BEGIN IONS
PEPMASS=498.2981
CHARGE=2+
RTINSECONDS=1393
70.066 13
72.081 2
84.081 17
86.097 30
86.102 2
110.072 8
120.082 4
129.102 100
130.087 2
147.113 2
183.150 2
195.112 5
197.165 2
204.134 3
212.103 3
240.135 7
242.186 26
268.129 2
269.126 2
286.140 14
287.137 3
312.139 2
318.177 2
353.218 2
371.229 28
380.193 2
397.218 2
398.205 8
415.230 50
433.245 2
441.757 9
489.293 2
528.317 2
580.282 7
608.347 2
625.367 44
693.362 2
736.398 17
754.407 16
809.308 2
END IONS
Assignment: LKEPLPNGK (prob. 99%)
Molecular formula: C45H78N12O13
Error: +0.5 ppm
Share of listed intensity explained: 85%
Source protein: Lysine-specific demethylase 5B (KDM5B, Q9UGL1)
Species: Homo sapiens
Order not fixed by the main ion series: none
Fragment ions:
| m/z | ion |
|---|---|
| 147.11 | y1 |
| 204.13 | y2 |
| 318.18 | y3 |
| 415.23 | y4 |
| 528.32 | y5 |
| 625.37 | y6 |
| 754.41 | y7 |
| 441.76 | y8++ |
| 242.19 | b2 |
| 371.23 | b3 |
| 129.10 | y1-H2O |
| 130.09 | y1-NH3 |
| 397.22 | y4-H2O |
| 398.21 | y4-NH3 |
| 736.40 | y7-H2O |
| 433.25 | y8-NH3++ |
| 353.22 | b3-H2O |
| 489.29 | parent-H2O++ |
| 212.10 | int PN |
| 269.13 | int PNG |
| 70.07 | imm(P) |
| 84.08 | imm(K-NH3) |
| 86.10 | imm(L/I) |

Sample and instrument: Sample source (organism): Homo sapiens. Cleavage enzyme: trypsin. Fragment ions were generated by HCD.